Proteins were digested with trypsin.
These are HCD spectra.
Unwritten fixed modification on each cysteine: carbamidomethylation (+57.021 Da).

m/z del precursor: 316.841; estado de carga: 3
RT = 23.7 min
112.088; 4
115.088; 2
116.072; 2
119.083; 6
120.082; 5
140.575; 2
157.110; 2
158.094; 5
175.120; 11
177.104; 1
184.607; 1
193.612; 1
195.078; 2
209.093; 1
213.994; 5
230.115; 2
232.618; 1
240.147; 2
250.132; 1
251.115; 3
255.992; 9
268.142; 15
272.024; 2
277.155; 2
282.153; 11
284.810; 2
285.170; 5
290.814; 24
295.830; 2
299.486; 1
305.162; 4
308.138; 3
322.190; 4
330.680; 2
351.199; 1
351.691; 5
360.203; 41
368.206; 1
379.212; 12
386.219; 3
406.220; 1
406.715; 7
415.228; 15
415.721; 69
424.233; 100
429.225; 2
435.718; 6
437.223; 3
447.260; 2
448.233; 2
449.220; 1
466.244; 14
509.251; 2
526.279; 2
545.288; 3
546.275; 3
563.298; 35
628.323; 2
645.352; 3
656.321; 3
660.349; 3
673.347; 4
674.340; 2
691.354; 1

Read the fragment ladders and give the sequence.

Precursor record: m/z 316.841 | charge 3+ | neutral mass 947.501 Da.

y series read C-terminus first; origin at water plus a proton (19.018):
y1 175.120: +156.102 = R
y2 322.190: +147.070 = F
y3 379.212: +57.022 = G
y4 466.244: +87.032 = S
y5 563.298: +97.054 = P
Whole peptide (MH+) minus the last y ion: 385.21 = an unassigned stretch

With a proton (1.007) as the starting point, the b ladder from the N-terminus reads:
b2 230.115: +229.108 = a gap, perhaps Q + T
b3 386.219: +156.104 = R

Combined: [229.108 Da]RPSGFR. These steps give only the mass of each gap.

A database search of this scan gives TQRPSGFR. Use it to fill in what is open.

TQ weighs 229.106, for the gap of 229.108.
Its calculated mass is 947.494 Da, and the precursor gives 947.501.

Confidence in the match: 0.99
Marked peaks:
- immonium R-NH3, 112.088
- immonium F, 120.082
- y1-H2O, 157.110
- y1-NH3, 158.094
- y1, 175.120
- b3-H2O++, 184.607
- b3++, 193.612
- b2, 230.115
- y5++, 282.153
- QR internal, 285.170
- y2-NH3, 305.162
- y2, 322.190
- y6-H2O++, 351.199
- y6-NH3++, 351.691
- y6++, 360.203
- b3-H2O, 368.206
- y3, 379.212
- b3, 386.219
- y7-H2O++, 415.228
- y7-NH3++, 415.721
- y7++, 424.233
- y4-H2O, 448.233
- y4-NH3, 449.220
- y4, 466.244
- y5-H2O, 545.288
- y5-NH3, 546.275
- y5, 563.298